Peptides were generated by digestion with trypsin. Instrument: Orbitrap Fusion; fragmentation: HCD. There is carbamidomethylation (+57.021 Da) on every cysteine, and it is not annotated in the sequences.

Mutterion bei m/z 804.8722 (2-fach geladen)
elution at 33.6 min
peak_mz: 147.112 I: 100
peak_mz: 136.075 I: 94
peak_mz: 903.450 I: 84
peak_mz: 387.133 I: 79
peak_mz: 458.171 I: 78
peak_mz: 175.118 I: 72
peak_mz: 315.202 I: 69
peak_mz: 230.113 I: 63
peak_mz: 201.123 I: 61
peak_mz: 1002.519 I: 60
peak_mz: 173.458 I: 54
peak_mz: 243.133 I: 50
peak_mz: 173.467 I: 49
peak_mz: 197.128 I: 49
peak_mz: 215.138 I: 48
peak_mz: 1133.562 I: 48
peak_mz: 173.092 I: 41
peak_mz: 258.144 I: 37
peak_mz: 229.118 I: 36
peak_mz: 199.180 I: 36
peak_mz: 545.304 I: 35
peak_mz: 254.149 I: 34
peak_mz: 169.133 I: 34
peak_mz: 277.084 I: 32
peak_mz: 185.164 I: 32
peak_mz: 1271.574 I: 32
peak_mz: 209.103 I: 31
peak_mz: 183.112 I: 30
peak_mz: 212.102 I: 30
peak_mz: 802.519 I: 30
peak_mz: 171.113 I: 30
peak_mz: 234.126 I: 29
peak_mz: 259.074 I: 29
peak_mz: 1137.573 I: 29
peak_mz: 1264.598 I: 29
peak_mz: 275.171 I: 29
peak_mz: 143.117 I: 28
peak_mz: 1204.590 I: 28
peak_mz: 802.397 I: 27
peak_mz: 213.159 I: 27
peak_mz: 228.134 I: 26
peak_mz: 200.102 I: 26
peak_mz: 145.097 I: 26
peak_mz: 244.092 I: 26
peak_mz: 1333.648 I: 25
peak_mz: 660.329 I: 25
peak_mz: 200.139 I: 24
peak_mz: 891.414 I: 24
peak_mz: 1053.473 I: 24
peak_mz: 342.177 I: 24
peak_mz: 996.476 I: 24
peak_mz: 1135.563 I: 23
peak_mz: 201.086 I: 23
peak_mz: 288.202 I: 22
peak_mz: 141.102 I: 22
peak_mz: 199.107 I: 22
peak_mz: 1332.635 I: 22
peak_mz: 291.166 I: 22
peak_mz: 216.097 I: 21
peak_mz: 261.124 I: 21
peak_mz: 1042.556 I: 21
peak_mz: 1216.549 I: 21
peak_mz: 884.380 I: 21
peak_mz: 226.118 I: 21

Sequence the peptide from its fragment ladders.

Neutral mass 1607.730 Da (precursor m/z 804.8722, 2+).

y-ion series, C-terminus onward, starting at 19.018 (water plus a proton):
y1 175.118: +156.100 = R
y2 288.202: +113.084 = L/I
y4 545.304: +257.102 = maybe A + W, or C(+57.02) + P, or E + Q; order not shown
y5 660.329: +115.025 = D
y7 802.397: +142.068 = possibly A + A
y8 903.450: +101.053 = T
y9 1002.519: +99.069 = V
y10 1133.562: +131.043 = M
y11 1204.590: +71.028 = A
Remainder from the last y ion to MH+: 404.15 = an open gap

That gives <404.15>AMVT<142.068>D<257.102>LR; these steps do not settle the rest. I and L are not distinguished.

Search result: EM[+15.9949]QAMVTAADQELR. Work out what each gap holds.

Gap 404.15 -> EM[+15.9949]Q (404.137)
Gap 142.068 -> AA (142.074)
Gap 257.102 -> QE (257.101)
Calculated mass 1607.728 Da; observed 1607.730 Da.

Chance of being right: 0.99
What each peak is: 903.450 y8, 387.133 b3-H2O, 458.171 b4-H2O, 175.118 y1, 1002.519 y9, 1133.562 y10, 545.304 y4, 277.084 b2, 259.074 b2-H2O, 1204.590 y11, 802.397 y7, 660.329 y5, 288.202 y2